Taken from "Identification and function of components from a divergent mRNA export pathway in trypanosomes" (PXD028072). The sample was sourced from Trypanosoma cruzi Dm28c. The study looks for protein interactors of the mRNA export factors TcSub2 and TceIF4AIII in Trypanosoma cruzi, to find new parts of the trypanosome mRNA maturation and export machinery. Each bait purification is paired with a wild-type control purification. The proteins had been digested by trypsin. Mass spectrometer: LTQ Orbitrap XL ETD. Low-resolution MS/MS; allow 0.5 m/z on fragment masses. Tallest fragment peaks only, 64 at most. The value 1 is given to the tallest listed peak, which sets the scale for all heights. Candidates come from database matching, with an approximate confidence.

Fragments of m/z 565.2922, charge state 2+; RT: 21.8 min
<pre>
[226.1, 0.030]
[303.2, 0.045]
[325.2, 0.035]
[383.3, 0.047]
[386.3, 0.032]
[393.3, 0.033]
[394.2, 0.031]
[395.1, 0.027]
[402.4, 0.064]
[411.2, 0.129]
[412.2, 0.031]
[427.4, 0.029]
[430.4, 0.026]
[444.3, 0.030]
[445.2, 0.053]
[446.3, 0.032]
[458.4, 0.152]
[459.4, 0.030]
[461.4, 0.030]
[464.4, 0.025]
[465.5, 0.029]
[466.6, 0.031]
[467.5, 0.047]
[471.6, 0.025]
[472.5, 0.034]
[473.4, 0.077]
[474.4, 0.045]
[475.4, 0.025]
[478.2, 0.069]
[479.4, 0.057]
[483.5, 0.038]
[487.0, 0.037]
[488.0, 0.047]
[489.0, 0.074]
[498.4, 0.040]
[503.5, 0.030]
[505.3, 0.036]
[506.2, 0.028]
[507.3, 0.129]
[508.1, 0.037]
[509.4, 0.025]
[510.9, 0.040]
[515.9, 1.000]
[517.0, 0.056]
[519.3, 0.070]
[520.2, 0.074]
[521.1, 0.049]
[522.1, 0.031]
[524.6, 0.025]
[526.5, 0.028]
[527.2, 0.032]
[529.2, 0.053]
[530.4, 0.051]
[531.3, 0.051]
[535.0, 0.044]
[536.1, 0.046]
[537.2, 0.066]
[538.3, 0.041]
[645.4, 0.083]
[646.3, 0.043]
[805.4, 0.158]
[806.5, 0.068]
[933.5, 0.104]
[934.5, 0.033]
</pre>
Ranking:
1) VPQC(cam)TAAVQR, secure, 99%
Modifications: carbamidomethylation on C4
Molecular formula: C46H80N16O15S
Calculated monoisotopic mass: 1128.5710 Da
Error: -1.0 ppm
Share of listed intensity explained: 45%
Bonds covered: 7 of 9
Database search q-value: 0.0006
Protein: Uncharacterized protein (TCDM_04545, V5B0R0)
Protein's organism: Trypanosoma cruzi
Neutral mass: 1128.570 Da
Stretches of unproven order: T5-A6, Q9-R10
Ion assignments: 515.9 y9++, 805.4 y7, 458.4 y8-H2O++, 933.5 y8, 645.4 y6, 473.4 y4, 806.5 y7 13C, 402.4 y3, 303.2 y2, 646.3 y6 13C, 325.2 b3, 934.5 y8 13C